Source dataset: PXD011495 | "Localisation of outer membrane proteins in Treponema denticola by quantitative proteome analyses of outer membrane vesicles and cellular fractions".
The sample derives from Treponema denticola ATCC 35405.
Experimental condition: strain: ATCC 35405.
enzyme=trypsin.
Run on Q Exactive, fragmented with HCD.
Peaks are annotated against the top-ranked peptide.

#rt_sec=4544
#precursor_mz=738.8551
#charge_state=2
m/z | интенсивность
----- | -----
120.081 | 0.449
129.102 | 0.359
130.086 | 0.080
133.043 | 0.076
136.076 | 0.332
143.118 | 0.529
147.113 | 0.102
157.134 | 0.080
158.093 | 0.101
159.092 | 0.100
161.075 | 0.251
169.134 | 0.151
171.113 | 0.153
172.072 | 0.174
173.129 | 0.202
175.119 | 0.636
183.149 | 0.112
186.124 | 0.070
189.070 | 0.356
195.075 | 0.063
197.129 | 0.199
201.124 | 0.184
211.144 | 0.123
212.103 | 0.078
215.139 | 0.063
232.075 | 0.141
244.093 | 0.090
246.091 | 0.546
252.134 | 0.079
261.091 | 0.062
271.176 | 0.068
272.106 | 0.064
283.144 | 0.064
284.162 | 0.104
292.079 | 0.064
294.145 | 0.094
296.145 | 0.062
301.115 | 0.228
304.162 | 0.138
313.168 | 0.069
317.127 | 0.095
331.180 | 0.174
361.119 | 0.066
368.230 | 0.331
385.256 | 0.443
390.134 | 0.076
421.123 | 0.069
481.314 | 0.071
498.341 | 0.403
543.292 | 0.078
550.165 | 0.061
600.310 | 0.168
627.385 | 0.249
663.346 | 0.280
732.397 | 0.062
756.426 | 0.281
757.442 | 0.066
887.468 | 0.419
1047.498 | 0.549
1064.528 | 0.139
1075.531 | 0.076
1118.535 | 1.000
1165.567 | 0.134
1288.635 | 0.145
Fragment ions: {"imm C(cam)": 133.043, "internal GI-CO": 143.118, "y1-NH3": 158.093, "a2": 161.075, "internal GI": 171.113, "y1": 175.119, "internal LP-CO": 183.149, "b2": 189.070, "internal LP": 211.144, "internal AC(cam)": 232.075, "b3": 246.091, "internal ME": 261.091, "y2-NH3": 271.176, "internal C(cam)M": 292.079, "y3-NH3": 368.230, "y3": 385.256, "internal MEE": 390.134, "internal C(cam)ME": 421.123, "y4-NH3": 481.314, "y4": 498.341, "internal C(cam)MEE": 550.165, "y5": 627.385, "y6": 756.426, "y7": 887.468, "y8": 1047.498, "y9": 1118.535, "y11": 1288.635}
Possible sequences:
* GMGIAC(cam)MEELPLR, probability 99%
Modifications: carbamidomethylation on C6; Theoretical neutral mass: 1475.6935 Da; Error: +1.5 ppm; Intensity explained: 59%; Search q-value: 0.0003; Source protein: Conserved domain protein (TDE_0522, Q73QC1); Residues: 18-30; Organism: Treponema denticola; Residues whose order the peaks leave open: G1-M2, P11-L12